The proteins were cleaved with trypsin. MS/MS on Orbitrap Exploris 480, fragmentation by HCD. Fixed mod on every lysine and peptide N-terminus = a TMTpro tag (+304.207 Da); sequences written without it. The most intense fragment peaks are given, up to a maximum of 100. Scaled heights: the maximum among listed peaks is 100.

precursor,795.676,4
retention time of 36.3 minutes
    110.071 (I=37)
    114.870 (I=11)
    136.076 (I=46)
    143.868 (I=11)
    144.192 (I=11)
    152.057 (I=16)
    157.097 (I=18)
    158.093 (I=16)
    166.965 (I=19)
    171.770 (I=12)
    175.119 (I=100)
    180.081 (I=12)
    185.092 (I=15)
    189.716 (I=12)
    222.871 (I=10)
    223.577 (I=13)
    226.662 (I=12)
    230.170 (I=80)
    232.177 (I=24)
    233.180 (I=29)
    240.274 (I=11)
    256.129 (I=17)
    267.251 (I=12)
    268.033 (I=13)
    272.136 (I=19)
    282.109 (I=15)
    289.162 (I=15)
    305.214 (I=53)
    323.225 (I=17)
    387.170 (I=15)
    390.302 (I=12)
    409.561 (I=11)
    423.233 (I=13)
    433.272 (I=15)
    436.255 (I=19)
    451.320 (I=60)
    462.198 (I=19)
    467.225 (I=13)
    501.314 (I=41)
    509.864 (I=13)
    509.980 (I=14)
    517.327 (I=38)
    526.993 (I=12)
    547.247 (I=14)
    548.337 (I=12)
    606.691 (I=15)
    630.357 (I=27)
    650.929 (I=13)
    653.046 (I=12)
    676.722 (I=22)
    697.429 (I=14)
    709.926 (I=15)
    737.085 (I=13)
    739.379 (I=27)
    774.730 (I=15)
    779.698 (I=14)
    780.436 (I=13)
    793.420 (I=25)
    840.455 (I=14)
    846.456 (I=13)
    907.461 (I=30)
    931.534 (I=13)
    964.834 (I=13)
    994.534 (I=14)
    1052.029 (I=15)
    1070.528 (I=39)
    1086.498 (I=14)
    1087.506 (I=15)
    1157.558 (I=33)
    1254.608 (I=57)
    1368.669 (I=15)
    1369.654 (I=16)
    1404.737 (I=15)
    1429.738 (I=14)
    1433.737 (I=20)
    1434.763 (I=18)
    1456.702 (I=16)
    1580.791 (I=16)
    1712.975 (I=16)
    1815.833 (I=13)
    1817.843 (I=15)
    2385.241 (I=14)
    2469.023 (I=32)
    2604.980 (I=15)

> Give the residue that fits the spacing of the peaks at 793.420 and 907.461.
Subtraction gives 114.041, which matches the residue mass of asparagine (N) (114.043).

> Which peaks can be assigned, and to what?
y1 +R (175.119) | y2 +N (289.162) | y4 +IV (501.314) | y5 +E (630.357) | y6 +Y (793.420) | y7 +N (907.461) | y8 +Y (1070.528) | y9 +S (1157.558) | y10 +P (1254.608) | b1 +M (436.255) | b3^2 +KK (650.929) | y1-NH3 (158.093) | y2-NH3 (272.136) | y15-CH4SO (1815.833) | NPSY internal (462.198) | immonium Y (136.076) | cleaved tag (305.214)

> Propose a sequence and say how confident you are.
MKKNYM(ox)SNPSYNYEIVNR (0.95)

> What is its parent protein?
Cytoplasmic dynein 1 heavy chain 1 (DYNC1H1, Q14204), residues 3367 to 3384.

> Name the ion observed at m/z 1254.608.
The peak at m/z 1254.608 comes from y10, that is, the last 10 residues (PSYNYEIVNR), charge 1+.

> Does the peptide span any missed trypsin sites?
2, located after K2 and K3.